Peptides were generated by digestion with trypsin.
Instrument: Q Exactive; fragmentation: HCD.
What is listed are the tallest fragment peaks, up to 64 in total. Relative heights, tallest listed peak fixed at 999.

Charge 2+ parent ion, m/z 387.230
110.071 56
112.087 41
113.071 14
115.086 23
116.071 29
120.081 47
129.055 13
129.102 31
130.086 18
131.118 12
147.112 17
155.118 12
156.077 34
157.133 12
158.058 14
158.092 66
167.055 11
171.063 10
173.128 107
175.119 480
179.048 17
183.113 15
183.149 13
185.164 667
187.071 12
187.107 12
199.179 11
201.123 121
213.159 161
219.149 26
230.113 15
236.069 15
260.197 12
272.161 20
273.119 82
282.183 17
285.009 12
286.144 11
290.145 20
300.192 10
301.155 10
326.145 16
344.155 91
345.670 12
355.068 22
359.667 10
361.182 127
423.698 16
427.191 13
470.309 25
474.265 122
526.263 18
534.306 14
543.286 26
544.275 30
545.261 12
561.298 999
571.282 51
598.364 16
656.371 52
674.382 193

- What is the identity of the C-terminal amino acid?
  That is arginine (R).

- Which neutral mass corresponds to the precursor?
  Using (m/z − 1.00728) × 2, the mass is 772.445 Da.

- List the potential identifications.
  VLSLADR
Probability correct: 99%

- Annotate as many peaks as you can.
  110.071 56 ?
112.087 41 R-NH3 immonium
113.071 14 ?
115.086 23 ?
116.071 29 ?
120.081 47 ?
129.055 13 ?
129.102 31 ?
130.086 18 ?
131.118 12 ?
147.112 17 ?
155.118 12 ?
156.077 34 ?
157.133 12 ?
158.058 14 ?
158.092 66 y1-NH3
167.055 11 ?
171.063 10 ?
173.128 107 internal LS-CO
175.119 480 y1
179.048 17 ?
183.113 15 internal LS-H2O
183.149 13 ?
185.164 667 a2
187.071 12 internal AD
187.107 12 ?
199.179 11 ?
201.123 121 internal LS
213.159 161 b2
219.149 26 ?
230.113 15 ?
236.069 15 ?
260.197 12 ?
272.161 20 internal SLA
273.119 82 y2-NH3
282.183 17 b3-H2O
285.009 12 ?
286.144 11 ?
290.145 20 y2
300.192 10 b3
301.155 10 ?
326.145 16 ?
344.155 91 y3-NH3
345.670 12 ?
355.068 22 ?
359.667 10 ?
361.182 127 y3
423.698 16 ?
427.191 13 ?
470.309 25 ?
474.265 122 y4
526.263 18 ?
534.306 14 ?
543.286 26 y5-H2O
544.275 30 y5-NH3
545.261 12 ?
561.298 999 y5
571.282 51 ?
598.364 16 ?
656.371 52 y6-H2O
674.382 193 y6

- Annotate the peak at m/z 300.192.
  The signal at m/z 300.192 is annotated b3: the first 3 residues (VLS), charge 1+.

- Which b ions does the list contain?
  b2 and b3.

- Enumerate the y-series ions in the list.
  y1, y2, y3, y4, y5 and y6.

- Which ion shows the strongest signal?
  You are looking at y5 at m/z 561.298, which corresponds to the last 5 residues (SLADR), charge 1+.